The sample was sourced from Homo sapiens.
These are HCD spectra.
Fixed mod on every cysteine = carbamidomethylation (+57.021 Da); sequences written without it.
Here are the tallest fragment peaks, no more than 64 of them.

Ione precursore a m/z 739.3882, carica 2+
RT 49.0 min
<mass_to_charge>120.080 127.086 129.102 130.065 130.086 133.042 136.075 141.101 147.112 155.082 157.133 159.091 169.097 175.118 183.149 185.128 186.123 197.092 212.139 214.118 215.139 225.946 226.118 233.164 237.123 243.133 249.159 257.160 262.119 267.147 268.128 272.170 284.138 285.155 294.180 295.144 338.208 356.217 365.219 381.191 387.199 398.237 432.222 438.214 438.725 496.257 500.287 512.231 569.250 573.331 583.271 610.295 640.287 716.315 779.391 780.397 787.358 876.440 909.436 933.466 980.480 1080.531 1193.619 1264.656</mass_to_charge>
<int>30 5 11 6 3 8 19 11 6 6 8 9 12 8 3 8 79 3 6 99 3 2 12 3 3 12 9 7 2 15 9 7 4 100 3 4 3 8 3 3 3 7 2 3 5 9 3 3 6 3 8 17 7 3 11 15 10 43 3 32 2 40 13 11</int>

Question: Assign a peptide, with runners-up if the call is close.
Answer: NVAIFGPPWMAFK - 0.99

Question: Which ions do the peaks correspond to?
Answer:
120.080 → imm(F)
127.086 → int. GP-CO
129.102 → y1-H2O+
130.086 → y1-NH3+
147.112 → y1+
155.082 → int. GP
157.133 → int. AI-CO
159.091 → imm(W)
185.128 → int. AI
186.123 → a2+
197.092 → b2-NH3+
214.118 → b2+
257.160 → a3+
267.147 → b3-H2O+
268.128 → b3-NH3+
284.138 → int. PW
285.155 → b3+
294.180 → y2+
365.219 → y3+
381.191 → int. PPW
398.237 → b4+
438.214 → int. GPPW
438.725 → y7++
496.257 → y4+
512.231 → int. PPWM
583.271 → int. PPWMA
779.391 → y6+
876.440 → y7+
933.466 → y8+
1080.531 → y9+
1193.619 → y10+
1264.656 → y11+

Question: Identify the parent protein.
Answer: Cell surface glycoprotein MUC18 (MCAM, P43121), residues 424 to 436.

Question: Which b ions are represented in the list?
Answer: b2, b3 and b4.

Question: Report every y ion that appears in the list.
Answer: y1, y2, y3, y4, y6, y7, y8, y9, y10 and y11.